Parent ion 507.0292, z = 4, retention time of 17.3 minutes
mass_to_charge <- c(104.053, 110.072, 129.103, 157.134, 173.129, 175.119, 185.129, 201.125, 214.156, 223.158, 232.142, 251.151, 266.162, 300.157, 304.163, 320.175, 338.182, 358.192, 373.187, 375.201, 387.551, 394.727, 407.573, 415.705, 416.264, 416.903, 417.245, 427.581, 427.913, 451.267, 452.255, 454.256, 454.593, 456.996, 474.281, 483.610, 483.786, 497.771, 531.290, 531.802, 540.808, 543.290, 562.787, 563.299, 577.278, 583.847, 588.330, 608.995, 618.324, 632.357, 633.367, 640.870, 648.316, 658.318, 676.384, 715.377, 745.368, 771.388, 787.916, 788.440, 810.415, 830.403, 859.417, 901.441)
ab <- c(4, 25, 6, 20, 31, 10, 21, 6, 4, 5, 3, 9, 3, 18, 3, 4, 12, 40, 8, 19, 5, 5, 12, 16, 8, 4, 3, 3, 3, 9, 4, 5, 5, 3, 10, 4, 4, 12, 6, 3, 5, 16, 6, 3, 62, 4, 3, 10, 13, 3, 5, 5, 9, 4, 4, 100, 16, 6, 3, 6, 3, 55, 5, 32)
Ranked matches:
* SIHLSLHIHKNPAAMAER (99%)
Formula: C88H145N29O24S; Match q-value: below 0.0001; Organism: Nitratidesulfovibrio vulgaris; Stretches of unproven order: S1-I2, S5-H7, H9-K10, A14-M15
Assignments:
104.053	immonium M
110.072	immonium H
173.129	a2
175.119	y1
201.125	b2
304.163	y2
320.175	b3-H2O
338.182	b3
373.187	y7^2
375.201	y3
394.727	b7^2
427.581	b11^3
427.913	b11^3 iso1
451.267	b4
456.996	y16^4
483.610	b13^3
562.787	y10^2
577.278	y5
583.847	b10^2
608.995	y16^3
632.357	b11-NH3^2
633.367	b6-H2O
640.870	b11^2
648.316	y6
745.368	y7
787.916	y14^2
788.440	b7
859.417	y8
Further peaks fit a co-eluting peptide: IADPSDALGR/2 at m/z 507.77, with b2 185.129, y2 232.142, b3 300.157, y4 416.264, y5 531.290, y6 618.324, y7 715.377, y8 830.403, y9 901.441

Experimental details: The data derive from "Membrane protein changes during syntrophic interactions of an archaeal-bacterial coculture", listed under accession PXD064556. Species in the dataset: Nitratidesulfovibrio vulgaris str. Hildenborough and Methanococcus maripaludis S2. Sample conditions: material: whole cells; medium: CCMA medium, anaerobic, 37 °C; time: stationary phase. The proteins had been digested by trypsin. The measurements used Orbitrap Exploris 480 as the mass spectrometer and HCD for fragmentation.